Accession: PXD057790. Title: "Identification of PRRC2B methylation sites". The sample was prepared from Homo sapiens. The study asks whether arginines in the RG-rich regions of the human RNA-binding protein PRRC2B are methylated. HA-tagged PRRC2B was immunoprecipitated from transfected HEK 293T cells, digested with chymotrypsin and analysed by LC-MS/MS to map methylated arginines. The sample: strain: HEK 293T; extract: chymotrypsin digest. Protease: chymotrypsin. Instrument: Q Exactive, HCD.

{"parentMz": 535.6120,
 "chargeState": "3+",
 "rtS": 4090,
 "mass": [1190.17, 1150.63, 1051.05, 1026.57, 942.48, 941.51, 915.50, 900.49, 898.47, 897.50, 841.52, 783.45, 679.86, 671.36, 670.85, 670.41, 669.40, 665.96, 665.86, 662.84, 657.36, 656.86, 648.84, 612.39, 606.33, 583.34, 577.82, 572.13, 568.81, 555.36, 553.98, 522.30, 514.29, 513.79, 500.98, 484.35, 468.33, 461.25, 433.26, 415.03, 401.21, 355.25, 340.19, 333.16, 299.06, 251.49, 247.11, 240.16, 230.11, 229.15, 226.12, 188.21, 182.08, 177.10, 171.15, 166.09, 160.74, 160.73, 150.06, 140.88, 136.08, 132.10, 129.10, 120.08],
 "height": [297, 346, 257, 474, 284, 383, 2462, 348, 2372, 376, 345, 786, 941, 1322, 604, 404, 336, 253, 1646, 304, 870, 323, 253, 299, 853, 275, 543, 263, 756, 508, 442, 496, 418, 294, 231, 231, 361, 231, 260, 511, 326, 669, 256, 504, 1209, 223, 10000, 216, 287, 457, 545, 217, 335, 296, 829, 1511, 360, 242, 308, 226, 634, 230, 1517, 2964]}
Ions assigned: y1 150.06, y2 247.11, b3 355.25, b4 468.33, b5 555.36, b6 612.39, b7 669.40, b8 783.45, b9 898.47, b10 1026.57, b10^2+ 513.79, b11^2+ 577.82, b12^2+ 606.33, b13^2+ 679.86, b11-H2O^2+ 568.81, b13-H2O^2+ 670.85, b13-NH3^2+ 671.36, a2 171.15, int(QGF) 333.16, int(KQGF) 461.25, F immonium 120.08
Top candidate: VVRISGGNDKQGFPM
Assignment confidence: 99%
Formula: C69H113N21O21S | Calculated mass: 1603.8141 Da | Precursor mass error: +0.1 ppm | Share of listed intensity explained: 55% | Cleavages seen: 12 of 14 | Protein match: Small ribosomal subunit protein eS6 (RPS6, P62753) | Protein's organism: Homo sapiens | Observed mass: 1603.814 Da | Cleavage: one end was not made by the enzyme